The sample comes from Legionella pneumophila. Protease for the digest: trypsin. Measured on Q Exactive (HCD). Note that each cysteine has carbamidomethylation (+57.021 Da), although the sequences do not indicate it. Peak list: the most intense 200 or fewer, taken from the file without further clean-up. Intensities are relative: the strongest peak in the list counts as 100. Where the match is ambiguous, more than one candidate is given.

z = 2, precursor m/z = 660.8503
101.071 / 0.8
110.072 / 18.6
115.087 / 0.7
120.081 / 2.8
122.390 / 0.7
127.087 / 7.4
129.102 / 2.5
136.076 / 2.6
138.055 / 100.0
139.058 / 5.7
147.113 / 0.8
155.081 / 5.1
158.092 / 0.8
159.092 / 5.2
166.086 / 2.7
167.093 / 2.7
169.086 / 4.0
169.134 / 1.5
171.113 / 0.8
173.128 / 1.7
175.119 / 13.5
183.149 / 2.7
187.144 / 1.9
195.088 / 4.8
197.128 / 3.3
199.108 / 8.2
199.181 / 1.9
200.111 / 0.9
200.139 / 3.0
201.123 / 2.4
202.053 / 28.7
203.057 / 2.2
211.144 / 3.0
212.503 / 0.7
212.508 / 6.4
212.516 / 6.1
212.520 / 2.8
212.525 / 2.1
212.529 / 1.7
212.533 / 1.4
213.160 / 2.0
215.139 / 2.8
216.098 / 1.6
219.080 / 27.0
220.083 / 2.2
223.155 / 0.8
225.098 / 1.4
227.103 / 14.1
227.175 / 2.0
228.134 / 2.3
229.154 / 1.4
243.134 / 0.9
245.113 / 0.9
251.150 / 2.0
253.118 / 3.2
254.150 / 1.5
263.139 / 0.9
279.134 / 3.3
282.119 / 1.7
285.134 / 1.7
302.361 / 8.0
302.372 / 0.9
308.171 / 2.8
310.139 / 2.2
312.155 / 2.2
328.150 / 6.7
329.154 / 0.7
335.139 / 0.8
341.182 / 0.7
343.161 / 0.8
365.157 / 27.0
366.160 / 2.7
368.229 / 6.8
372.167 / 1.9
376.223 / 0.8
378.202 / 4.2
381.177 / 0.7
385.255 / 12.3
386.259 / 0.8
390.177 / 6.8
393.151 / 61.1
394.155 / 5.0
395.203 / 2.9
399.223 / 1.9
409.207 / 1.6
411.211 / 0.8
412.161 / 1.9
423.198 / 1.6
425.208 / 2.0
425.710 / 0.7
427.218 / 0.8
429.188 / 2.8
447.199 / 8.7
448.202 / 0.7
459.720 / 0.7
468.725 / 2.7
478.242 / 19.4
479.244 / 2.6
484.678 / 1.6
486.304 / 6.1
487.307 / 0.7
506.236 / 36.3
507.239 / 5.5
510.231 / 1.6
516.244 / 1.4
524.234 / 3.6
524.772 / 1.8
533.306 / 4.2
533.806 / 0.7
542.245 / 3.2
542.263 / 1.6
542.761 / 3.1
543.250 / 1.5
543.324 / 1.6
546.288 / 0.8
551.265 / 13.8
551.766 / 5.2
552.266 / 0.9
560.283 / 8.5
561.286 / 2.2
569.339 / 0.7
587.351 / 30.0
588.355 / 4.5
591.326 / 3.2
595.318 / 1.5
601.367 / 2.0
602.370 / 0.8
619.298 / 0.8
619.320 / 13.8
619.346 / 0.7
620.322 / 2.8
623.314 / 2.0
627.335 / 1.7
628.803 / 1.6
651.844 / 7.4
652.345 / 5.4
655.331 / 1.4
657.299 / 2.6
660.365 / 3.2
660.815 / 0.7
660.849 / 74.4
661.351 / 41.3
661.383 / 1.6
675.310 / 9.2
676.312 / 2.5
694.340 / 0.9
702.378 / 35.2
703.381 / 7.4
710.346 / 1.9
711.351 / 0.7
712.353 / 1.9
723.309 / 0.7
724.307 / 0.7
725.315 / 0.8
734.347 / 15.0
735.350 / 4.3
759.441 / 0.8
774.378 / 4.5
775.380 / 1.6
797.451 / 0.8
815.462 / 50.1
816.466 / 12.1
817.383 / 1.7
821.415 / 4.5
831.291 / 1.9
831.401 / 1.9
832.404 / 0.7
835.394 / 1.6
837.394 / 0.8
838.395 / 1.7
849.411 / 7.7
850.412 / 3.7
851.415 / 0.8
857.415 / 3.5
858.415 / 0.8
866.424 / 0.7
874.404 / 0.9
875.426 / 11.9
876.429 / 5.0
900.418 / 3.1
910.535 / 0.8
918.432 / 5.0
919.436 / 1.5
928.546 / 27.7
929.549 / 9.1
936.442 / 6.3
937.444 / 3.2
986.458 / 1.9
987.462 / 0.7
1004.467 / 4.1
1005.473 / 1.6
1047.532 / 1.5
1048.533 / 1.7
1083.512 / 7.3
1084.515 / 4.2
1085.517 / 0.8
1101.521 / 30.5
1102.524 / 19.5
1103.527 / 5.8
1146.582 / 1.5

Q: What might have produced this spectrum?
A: [Gln->pyro-Glu]-QSGHLLDTTPLR (confidence 0.99)

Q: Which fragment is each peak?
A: 101.071 [immonium Q], 110.072 [immonium H], 158.092 [y1-NH3], 167.093 [int. GH-CO], 171.113 [int. TP-CO], 175.119 [y1], 183.149 [int. PL-CO], 195.088 [int. GH], 199.108 [int. TP], 199.181 [int. LL-CO], 200.111 [int. TP isotope], 211.144 [int. PL], 223.155 [int. HL-CO], 227.175 [int. LL], 251.150 [int. HL], 282.119 [int. SGH], 308.171 [int. GHL], 365.157 [a4], 366.160 [a4 isotope], 368.229 [y3-NH3], 385.255 [y3], 386.259 [y3 isotope], 393.151 [b4], 394.155 [b4 isotope], 395.203 [int. SGHL], 459.720 [b9-H2O++], 468.725 [b9++], 478.242 [a5], 479.244 [a5 isotope], 486.304 [y4], 487.307 [y4 isotope], 506.236 [b5], 507.239 [b5 isotope], 533.306 [y9++], 533.806 [y9++ isotope], 569.339 [y5-H2O], 587.351 [y5], 588.355 [y5 isotope], 591.326 [a6], 619.320 [b6], 620.322 [b6 isotope], 651.844 [precursor-H2O++], 652.345 [precursor-H2O++ isotope], 660.849 [precursor++], 661.351 [precursor++ isotope], 702.378 [y6], 703.381 [y6 isotope], 734.347 [b7], 735.350 [b7 isotope], 797.451 [y7-H2O], 815.462 [y7], 816.466 [y7 isotope], 817.383 [b8-H2O], 835.394 [b8], 910.535 [y8-H2O], 918.432 [b9-H2O], 919.436 [b9-H2O isotope], 928.546 [y8], 929.549 [y8 isotope], 936.442 [b9], 937.444 [b9 isotope], 1146.582 [b11]

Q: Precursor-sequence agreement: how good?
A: The theoretical m/z is 660.8490, which gives an error of +2.0 ppm.

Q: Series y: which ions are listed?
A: y1, y3, y4, y5, y6, y7, y8 and y9.

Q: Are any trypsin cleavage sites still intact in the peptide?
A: Missed cleavages: none.

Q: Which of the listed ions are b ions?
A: b4, b5, b6, b7, b8, b9 and b11.